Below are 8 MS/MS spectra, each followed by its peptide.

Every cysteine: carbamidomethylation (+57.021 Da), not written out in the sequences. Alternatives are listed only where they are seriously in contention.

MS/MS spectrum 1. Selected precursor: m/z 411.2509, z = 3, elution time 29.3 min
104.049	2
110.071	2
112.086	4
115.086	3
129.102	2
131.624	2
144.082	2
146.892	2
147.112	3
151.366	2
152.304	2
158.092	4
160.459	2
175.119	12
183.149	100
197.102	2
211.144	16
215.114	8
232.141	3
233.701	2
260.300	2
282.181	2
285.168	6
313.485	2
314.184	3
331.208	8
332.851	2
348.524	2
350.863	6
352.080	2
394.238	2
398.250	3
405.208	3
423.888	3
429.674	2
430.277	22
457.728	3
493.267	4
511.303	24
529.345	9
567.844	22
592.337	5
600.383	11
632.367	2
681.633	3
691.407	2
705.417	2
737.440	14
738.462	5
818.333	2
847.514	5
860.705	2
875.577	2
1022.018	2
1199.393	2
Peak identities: y1 +R (175.12); y2 +G (232.14); y3 +V (331.21); y4 +V (430.28); y5 +V (529.35); y6 +A (600.38); y7 +H (737.44); y10++ +AGR (511.30); y11++ +I (567.84); b2 +PI (211.14); b3 +A (282.18); b6 +GRH (632.37); y1-NH3 (158.09); y2-NH3 (215.11); y3-NH3 (314.18); a2 (183.15); internal-AGR (285.17); internal-IAGR (398.25); imm(H) (110.07); imm(R-NH3) (112.09)
Putative IDs:
  PIAGRHAVVVGR (confidence 99%)

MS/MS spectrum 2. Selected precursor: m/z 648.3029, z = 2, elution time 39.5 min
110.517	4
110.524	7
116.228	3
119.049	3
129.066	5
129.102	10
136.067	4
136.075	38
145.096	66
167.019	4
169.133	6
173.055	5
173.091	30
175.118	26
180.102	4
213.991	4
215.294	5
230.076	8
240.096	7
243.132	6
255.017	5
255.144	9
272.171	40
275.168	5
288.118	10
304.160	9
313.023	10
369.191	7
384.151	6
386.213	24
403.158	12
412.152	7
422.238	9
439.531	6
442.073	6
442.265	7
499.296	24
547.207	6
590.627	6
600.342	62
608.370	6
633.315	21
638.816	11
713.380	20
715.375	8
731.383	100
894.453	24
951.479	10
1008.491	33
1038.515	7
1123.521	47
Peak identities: y1 +R (175.12); y2 +P (272.17); y3 +N (386.21); y4 +L (499.30); y5 +T (600.34); y6 +M (731.38); y7 +Y (894.45); y9 +GG (1008.49); y10 +D (1123.52); b2 +TA (173.09); b3 +D (288.12); y2-NH3 (255.14); y3-NH3 (369.19); y6-H2O (713.38); b5-H2O (384.15); b6-H2O (547.21); a2 (145.10); internal-DG (173.06); internal-DGG (230.08); imm(Y) (136.08)
Putative IDs:
  TADGGYMTLNPR (confidence 99%)

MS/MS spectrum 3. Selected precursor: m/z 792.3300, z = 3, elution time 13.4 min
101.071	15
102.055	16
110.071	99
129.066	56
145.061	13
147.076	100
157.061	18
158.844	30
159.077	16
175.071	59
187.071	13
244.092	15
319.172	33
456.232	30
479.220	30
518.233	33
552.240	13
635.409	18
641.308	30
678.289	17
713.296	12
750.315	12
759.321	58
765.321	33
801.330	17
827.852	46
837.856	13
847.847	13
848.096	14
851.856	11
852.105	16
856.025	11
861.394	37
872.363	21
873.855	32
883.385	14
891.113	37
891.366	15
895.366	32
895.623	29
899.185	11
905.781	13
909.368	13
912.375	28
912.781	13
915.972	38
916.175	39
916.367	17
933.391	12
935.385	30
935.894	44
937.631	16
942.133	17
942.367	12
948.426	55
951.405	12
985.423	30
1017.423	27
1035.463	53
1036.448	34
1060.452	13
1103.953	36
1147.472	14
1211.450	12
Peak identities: y3 +GSR (319.17); y4 +H (456.23); y6 +GQ (641.31); y8 +GY (861.39); y9 +S (948.43); y10 +S (1035.46); y10++ (518.23); y16++ (759.32); y17++ +H (827.85); y19++ +SQ (935.39); y14-H2O++ (678.29); y16-H2O++ (750.32); y18-NH3++ (883.39); y21-H2O++ (1036.45); imm(Q) (101.07); imm(H) (110.07); y19++ 13C (935.89)
Putative IDs:
  (-17.03)-QSSGYSQHGSGSGHSSGYGQHGSR (confidence 90%)

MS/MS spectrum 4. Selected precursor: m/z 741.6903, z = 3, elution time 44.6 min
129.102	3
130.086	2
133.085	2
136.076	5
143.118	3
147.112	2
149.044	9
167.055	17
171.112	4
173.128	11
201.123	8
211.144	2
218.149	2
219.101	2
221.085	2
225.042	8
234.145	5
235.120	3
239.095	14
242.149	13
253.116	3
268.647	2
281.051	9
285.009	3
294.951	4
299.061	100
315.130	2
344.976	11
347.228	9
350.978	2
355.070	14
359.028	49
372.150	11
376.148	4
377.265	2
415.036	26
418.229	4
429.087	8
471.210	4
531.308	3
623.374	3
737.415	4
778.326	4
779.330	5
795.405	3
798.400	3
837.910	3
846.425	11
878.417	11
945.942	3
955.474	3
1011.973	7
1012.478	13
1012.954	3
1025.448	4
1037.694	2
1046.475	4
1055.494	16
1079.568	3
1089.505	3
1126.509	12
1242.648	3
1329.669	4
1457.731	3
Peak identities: y1 +K (147.11); y2 +S (234.15); y3 +L (347.23); y5 +YI (623.37); y6 +N (737.42); y9 +DNL (1079.57); y10 +Y (1242.65); y11 +S (1329.67); y12 +Q (1457.73); y14++ +PH (846.43); y17++ +DDT (1011.97); y18++ +S (1055.49); b2 +IS (201.12); y1-H2O (129.10); y1-NH3 (130.09); y14-NH3++ (837.91); y16-NH3++ (945.94); y18-H2O++ (1046.48); a2 (173.13); imm(Y) (136.08); y17++ 13C (1012.48)
Putative IDs:
  ISDDTPHQSYDNLNYILSK (confidence 99%)

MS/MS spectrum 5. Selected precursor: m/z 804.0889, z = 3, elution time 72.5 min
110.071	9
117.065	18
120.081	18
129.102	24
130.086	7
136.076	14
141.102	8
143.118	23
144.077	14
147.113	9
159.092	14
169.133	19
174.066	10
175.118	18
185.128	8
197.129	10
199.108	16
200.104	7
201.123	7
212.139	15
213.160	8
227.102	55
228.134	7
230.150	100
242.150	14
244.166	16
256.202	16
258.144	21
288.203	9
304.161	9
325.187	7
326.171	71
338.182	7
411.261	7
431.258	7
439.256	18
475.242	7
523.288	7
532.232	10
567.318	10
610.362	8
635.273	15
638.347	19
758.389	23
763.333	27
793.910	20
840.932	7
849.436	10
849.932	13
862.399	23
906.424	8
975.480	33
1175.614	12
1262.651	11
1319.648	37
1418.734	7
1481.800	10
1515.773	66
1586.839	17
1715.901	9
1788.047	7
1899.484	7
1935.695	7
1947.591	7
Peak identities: y1 +R (175.12); y2 +Y (338.18); y3 +H (475.24); y4 +C (635.27); y5 +Q (763.33); y6 +V (862.40); y7 +L (975.48); y9 +SI (1175.61); y10 +S (1262.65); y11 +G (1319.65); y12 +V (1418.73); y13 +P (1515.77); y13++ (758.39); y14++ +A (793.91); b3 +GSL (258.14); y15-NH3++ (849.44); a2 (117.07); a3 (230.15); internal-PV-CO (169.13); internal-PV (197.13); internal-PE-CO (199.11); internal-QA (200.10); internal-SL (201.12); internal-VL (213.16); internal-PE (227.10); internal-VQ (228.13); internal-LQ (242.15); internal-APVG (325.19); internal-PEV (326.17); internal-LPEV (439.26); internal-PEVLQ (567.32); internal-PEVLQA (638.35); imm(H) (110.07); imm(Y) (136.08); y15-NH3++ 13C (849.93)
Putative IDs:
  GSLPEVLQAPVGSSILVQCHYR (confidence 99%)

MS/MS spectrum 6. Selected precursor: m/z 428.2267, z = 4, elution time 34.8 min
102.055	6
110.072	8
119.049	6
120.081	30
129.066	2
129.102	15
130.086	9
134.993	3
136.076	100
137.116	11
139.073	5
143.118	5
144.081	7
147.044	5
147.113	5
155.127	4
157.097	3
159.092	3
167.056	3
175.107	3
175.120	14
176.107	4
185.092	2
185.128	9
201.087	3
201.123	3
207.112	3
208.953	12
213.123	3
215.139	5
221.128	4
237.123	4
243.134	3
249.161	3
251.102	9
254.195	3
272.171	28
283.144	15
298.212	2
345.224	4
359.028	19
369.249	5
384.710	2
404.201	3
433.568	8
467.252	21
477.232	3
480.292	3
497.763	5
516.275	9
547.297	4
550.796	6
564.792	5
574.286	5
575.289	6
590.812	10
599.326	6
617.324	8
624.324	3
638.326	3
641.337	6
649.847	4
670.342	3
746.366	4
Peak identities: y1 +R (175.12); y2 +P (272.17); y7++ (384.71); y11++ (599.33); y12++ +T (649.85); y12+++ (433.57); y13+++ +T (467.25); y14+++ +F (516.28); y9-NH3++ (497.76); y10-NH3++ (547.30); y11-NH3++ (590.81); y12-NH3++ (641.34); a2 (283.14); imm(E) (102.06); imm(F) (120.08); imm(Y) (136.08)
Putative IDs:
  YFTTSVSRPGRGEPR (confidence 99%)

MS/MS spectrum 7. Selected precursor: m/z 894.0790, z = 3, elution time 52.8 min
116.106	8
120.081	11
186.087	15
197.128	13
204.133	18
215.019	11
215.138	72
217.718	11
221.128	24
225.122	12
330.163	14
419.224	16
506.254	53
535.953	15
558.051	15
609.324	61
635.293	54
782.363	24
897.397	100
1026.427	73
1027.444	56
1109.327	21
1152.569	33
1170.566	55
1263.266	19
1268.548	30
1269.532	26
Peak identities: y2 +GK (204.13); y5 +SGA (419.22); y6 +S (506.25); y7 +E (635.29); y8 +F (782.36); y9 +D (897.40); y10 +E (1026.43); y13 +GGQ (1268.55); b9 (1170.57); b9-H2O (1152.57); internal-GQ (186.09); imm(F) (120.08)
Putative IDs:
  (+42.01)-KEIETYHNLLEGGQEDFESSGAGK (confidence 90%)

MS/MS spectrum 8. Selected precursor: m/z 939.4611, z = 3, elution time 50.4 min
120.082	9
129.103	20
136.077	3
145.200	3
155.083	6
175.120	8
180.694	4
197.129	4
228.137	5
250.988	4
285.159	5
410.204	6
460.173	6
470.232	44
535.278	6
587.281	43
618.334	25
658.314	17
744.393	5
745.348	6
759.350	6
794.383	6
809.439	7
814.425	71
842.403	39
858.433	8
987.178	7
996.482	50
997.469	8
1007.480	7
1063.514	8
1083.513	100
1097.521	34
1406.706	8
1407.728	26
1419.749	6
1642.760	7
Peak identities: y1 +R (175.12); y5 (587.28); y6 +A (658.31); y7 +S (745.35); y8 +P (842.40); y9++ +P (470.23); y10 +G (996.48); y11 +S (1083.51); b2 +IN (228.14); internal-GP (155.08); internal-TDDQ (460.17); imm(F) (120.08)
Putative IDs:
  INKNVMSAFGLTDDQVSGPPSAPAEDR (confidence 90%)

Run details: Material from Homo sapiens was analysed. Fragmentation method: HCD.